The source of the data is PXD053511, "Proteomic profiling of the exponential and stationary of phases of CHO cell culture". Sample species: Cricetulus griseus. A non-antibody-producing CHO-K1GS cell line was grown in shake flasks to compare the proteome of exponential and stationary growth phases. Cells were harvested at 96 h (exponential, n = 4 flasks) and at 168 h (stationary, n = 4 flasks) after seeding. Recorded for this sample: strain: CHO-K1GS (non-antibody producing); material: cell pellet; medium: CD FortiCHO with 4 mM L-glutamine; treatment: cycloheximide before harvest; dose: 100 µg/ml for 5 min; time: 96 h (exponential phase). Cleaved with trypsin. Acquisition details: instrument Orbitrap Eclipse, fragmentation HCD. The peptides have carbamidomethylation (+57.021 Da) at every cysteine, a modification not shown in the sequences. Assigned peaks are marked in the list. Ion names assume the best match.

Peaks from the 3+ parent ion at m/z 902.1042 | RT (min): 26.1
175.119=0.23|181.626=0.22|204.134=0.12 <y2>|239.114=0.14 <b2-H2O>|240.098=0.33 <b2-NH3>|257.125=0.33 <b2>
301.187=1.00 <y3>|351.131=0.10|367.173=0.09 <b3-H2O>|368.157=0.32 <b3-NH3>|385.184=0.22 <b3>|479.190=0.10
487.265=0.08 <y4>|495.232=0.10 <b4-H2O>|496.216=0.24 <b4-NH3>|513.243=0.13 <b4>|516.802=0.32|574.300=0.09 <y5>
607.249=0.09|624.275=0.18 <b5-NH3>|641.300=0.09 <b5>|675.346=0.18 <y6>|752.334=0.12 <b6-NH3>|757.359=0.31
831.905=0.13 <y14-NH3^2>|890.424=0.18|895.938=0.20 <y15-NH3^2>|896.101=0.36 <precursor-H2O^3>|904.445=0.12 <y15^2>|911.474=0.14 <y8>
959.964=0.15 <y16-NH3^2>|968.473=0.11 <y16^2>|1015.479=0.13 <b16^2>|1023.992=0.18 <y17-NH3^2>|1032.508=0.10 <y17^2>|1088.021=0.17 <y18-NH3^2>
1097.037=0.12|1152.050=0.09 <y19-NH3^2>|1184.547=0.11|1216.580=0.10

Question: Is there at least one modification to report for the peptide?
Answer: No modification to report.

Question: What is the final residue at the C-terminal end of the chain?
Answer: Lysine (K).

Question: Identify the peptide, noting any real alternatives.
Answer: QQQQQQQQQQQQQQHVTSWPGK
ID confidence: almost certain, 99%
Runners-up: none in contention

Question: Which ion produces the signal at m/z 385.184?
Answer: m/z 385.184 = b3; the first 3 residues (QQQ), charge 1+.

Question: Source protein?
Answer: Vascular endothelial zinc finger 1 isoform X3 (Vezf1, A0A9J7GEK3), residues 343 to 364; number of other genes with the same peptide: 1.